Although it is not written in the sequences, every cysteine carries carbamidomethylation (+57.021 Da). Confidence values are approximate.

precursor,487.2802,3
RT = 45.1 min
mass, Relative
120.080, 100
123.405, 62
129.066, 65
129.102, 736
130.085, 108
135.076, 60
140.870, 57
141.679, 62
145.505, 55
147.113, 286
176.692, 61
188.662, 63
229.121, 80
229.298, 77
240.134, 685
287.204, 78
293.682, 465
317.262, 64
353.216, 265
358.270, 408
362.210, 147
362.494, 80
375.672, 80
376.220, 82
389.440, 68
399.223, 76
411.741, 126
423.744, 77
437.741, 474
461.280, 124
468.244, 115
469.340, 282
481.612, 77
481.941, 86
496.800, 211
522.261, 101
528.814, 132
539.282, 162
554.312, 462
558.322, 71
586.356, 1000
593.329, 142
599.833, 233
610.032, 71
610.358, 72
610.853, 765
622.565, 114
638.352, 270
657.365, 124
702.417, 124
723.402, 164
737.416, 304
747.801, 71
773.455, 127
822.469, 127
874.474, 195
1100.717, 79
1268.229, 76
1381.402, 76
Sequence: (-17.03)-QKLDAVVHPITQK (0.99)
Modified residues: cyclisation to pyroglutamate on the N-terminus
Elemental formula: C66H110N18O19
Mass error: -0.5 ppm
Share of listed intensity explained: 71%
Cleavages seen: 10 of 12
Protein match: Endoplasmic reticulum chaperone BiP (bip1, P36604)
Residues: 627-639
Order not fixed by the main ion series: Q1-K2, P9-I10
Interpreted peaks: 586.36 -> y5, 610.85 -> y11 2+, 129.10 -> y1-H2O, 240.13 -> b2, 437.74 -> b8 2+, 293.68 -> y5 2+, 554.31 -> y10 2+, 737.42 -> b7, 147.11 -> y1, 638.35 -> b6, 353.22 -> b3, 496.80 -> y9 2+, 874.47 -> b8, 723.40 -> y6, 539.28 -> b5, 362.21 -> y6 2+, 593.33 -> b11 2+, 822.47 -> y7, 411.74 -> y7 2+, 657.37 -> b12 2+, 461.28 -> y8 2+, 468.24 -> b4, 130.09 -> y1-NH3, 522.26 -> b5-NH3, 376.22 -> y3, 481.61 -> parent-NH3 3+, 399.22 -> int(LDAV), 610.36 -> a6

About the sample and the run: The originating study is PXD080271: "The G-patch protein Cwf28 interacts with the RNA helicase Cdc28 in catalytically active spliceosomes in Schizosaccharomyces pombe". Species: Schizosaccharomyces pombe. Conditions of this sample: strain: h- cwf28-TAP::KanMX4; genotype: Cwf28 C-terminally TAP-tagged; material: tandem affinity purification eluate from cells; treatment: bait: Cwf28-TAP; medium: YE + 5S, 32 °C; extract: tandem affinity purification, tryptic digest. Proteolytic enzyme: trypsin. Fragmentation by HCD; spectra measured on LTQ Orbitrap Elite.